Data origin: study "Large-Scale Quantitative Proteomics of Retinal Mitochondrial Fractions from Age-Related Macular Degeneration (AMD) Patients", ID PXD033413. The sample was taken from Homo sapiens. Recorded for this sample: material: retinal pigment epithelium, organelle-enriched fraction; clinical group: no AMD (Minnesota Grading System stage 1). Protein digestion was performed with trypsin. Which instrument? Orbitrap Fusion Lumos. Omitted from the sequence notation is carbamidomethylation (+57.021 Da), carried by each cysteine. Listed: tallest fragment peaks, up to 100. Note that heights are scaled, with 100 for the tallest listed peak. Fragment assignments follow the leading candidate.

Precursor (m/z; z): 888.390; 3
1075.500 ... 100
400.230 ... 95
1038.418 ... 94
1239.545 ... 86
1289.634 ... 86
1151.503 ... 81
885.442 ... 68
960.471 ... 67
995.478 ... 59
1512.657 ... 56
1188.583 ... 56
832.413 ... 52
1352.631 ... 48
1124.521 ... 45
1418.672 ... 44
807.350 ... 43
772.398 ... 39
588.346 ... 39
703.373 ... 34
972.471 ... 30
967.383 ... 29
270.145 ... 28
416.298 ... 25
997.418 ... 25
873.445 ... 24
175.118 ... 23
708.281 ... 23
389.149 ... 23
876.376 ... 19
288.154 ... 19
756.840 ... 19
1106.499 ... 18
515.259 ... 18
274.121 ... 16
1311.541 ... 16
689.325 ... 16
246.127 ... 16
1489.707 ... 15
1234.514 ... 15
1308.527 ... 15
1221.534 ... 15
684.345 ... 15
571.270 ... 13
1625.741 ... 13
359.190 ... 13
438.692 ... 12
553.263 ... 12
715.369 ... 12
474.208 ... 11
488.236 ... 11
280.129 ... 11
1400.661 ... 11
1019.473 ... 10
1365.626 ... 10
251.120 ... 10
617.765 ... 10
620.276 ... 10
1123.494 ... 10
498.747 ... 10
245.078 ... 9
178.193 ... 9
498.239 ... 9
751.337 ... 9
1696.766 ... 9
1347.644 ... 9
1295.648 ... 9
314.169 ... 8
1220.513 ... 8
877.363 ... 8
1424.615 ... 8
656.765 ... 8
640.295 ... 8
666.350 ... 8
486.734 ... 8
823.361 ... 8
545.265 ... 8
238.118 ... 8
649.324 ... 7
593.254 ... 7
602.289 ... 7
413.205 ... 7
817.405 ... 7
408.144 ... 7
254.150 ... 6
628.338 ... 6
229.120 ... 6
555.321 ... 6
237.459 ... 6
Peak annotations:
mz,ion
175.12,y1+
229.12,int(LD)
245.08,int(DE)
246.13,int(IC-CO)
274.12,int(IC)
389.15,int(CLD)
416.30,y3+
498.24,y8++
588.35,y5+
593.25,b5+
620.28,y10++
703.37,y6+
708.28,b6+
756.84,y12++
807.35,b7+
832.41,y7+
967.38,b8+
995.48,y8+
1038.42,b9+
1106.50,y9-H2O+
1124.52,y9+
1151.50,b10+
1221.53,y10-H2O+
1239.55,y10+
1311.54,b11+
1352.63,y11+
1424.62,b12+
1512.66,y12+
1625.74,y13+
1696.77,y14+
Shortlist:
* KGDEYDVCAICLDEYEDGDKLR: very high, 99%
PTMs: only the fixed ones
Molecular formula: C111H171N29O43S2
Calculated mass: 2662.1527 Da
Bonds covered: 15 of 21
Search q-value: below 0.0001
Source protein: E3 ubiquitin-protein ligase RNF13 (RNF13, O43567)
Residues: 233-254
Taxon: Homo sapiens
Neutral mass: 2662.148 Da
Looks chimeric with: SSLAETLDSTGSLDPQR (2+), giving b3+ 288.15, b4+ 359.19, y3+ 400.23, b5+ 488.24, y4+ 515.26, y5+ 628.34, y6+ 715.37, y7+ 772.40, y8+ 873.45, y9+ 960.47, y10+ 1075.50, y11+ 1188.58, y12+ 1289.63, y13+ 1418.67, y14+ 1489.71